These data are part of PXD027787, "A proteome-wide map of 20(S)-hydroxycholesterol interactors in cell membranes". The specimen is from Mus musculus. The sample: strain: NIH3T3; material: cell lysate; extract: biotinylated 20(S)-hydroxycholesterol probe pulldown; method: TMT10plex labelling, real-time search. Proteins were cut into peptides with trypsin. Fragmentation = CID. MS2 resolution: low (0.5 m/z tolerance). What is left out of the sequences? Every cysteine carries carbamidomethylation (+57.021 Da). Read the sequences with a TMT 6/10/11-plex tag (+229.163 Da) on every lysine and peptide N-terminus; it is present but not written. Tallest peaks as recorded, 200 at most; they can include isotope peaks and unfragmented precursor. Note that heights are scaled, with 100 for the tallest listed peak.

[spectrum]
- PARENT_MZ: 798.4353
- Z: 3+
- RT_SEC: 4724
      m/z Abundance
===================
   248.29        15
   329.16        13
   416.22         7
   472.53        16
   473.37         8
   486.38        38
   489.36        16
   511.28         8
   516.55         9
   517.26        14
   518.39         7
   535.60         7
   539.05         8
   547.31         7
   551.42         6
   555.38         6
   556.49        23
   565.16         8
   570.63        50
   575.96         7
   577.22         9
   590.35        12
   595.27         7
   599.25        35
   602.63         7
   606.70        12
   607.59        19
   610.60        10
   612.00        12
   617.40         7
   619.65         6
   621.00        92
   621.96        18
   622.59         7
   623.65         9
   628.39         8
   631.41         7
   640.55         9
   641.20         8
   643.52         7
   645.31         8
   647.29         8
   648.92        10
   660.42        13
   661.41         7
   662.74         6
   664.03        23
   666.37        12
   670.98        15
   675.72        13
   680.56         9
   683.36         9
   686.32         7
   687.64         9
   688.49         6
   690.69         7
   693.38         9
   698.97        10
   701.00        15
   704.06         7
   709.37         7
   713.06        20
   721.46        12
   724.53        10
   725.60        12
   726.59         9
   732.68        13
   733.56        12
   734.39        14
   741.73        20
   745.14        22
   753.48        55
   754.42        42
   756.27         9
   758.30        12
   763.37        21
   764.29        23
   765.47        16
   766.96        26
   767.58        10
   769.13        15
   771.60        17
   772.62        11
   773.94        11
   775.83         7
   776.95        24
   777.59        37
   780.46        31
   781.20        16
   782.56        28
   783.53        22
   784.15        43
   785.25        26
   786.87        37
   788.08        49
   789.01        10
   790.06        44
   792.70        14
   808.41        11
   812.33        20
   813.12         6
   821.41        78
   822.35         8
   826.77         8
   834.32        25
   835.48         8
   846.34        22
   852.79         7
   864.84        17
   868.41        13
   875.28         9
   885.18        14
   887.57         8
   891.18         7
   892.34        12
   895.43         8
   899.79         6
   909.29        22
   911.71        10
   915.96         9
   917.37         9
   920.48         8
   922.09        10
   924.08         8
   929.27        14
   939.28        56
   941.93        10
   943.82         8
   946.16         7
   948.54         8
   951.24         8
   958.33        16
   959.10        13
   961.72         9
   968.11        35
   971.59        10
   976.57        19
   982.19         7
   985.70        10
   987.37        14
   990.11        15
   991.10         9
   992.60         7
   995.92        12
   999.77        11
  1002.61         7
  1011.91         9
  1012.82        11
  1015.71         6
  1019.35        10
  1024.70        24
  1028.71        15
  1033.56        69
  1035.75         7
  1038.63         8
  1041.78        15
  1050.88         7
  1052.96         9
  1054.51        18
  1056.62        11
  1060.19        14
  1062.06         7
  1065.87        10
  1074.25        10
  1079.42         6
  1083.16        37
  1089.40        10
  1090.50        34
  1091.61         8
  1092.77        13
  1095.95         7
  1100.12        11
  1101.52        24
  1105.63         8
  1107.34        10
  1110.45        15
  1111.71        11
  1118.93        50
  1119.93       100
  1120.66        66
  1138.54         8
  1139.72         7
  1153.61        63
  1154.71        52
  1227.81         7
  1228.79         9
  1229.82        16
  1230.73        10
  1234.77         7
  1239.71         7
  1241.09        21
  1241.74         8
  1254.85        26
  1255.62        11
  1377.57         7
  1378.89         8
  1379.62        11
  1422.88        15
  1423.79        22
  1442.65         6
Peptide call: VSTPKPATPSTDSSTTTTR
Confidence: confident
Runners-up: -
Elemental formula: C95[13C]8H175N25[15N]2O37 | Calculated monoisotopic mass: 2392.2851 Da | Precursor error: -0.4 ppm | Explained intensity: 20% | Bond coverage: 11 of 18 | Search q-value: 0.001 | Neutral mass: 2392.284 Da | Order not fixed by the main ion series: V1-S2, P4-K5, P6-A7, S14-T18
Ions assigned: 416.22 b_2; 486.38 b_5++; 489.36 a_3; 517.26 b_3; 570.63 b_7++; 621.00 b_8++; 666.37 y_6; 713.06 b_10++; 753.48 y_7; 821.41 b_12++; 864.84 b_13++; 868.41 y_8; 939.28 y_16++; 971.59 b_5; 1056.62 y_10; 1110.45 b_18++; 1153.61 y_11; 1154.71 y_11 isotope; 1422.88 y_14